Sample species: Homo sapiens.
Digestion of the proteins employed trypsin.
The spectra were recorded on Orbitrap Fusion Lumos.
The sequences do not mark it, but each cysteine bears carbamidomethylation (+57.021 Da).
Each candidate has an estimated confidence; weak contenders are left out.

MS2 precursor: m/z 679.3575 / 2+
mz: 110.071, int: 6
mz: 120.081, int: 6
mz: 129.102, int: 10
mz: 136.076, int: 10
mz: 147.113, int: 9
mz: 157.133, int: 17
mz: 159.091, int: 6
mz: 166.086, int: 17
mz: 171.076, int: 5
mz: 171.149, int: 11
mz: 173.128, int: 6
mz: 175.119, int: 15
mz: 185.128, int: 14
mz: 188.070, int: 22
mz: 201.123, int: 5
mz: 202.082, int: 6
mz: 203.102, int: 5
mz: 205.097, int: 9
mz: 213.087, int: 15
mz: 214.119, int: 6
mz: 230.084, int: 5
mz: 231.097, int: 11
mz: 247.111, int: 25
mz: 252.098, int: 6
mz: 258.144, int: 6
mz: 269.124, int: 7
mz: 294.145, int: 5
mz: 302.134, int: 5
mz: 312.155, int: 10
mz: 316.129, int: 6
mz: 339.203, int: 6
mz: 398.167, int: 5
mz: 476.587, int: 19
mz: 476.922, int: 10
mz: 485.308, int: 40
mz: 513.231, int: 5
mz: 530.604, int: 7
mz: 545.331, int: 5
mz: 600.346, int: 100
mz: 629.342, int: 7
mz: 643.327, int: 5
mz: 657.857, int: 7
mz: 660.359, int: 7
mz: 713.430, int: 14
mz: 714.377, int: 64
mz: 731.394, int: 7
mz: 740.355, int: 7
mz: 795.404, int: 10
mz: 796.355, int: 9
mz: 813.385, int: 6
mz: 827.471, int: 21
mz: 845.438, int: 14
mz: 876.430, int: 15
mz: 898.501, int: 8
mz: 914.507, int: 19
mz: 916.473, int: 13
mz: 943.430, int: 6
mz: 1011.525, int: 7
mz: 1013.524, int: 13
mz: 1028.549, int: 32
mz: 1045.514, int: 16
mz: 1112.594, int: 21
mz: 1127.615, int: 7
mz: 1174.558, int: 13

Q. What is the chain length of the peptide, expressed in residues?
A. Number of residues: 12.

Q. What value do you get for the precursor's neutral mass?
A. The value is 1356.700 Da, the product of (m/z − 1.00728) and 2.

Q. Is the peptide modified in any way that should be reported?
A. None.

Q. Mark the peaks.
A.
y(1) +R	175.119
y(5)	600.346
y(6) +I	713.430
y(7) +N	827.471
y(8) +S	914.507
y(9) +N	1028.549
y(10) +V	1127.615
b(2) +ET	231.097
y(9)-17	1011.525
b(2)-18	213.087
b(3)-18	312.155
b(5)-18	513.231
b(7)-18	740.355
a(2)	203.102

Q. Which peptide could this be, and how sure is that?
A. ETVNSNIPTNLR
Estimated confidence: 99%

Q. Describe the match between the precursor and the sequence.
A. The calculated m/z comes out at 679.3571, for an error of +0.5 ppm.

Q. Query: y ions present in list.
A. y1, y5, y6, y7, y8, y9 and y10.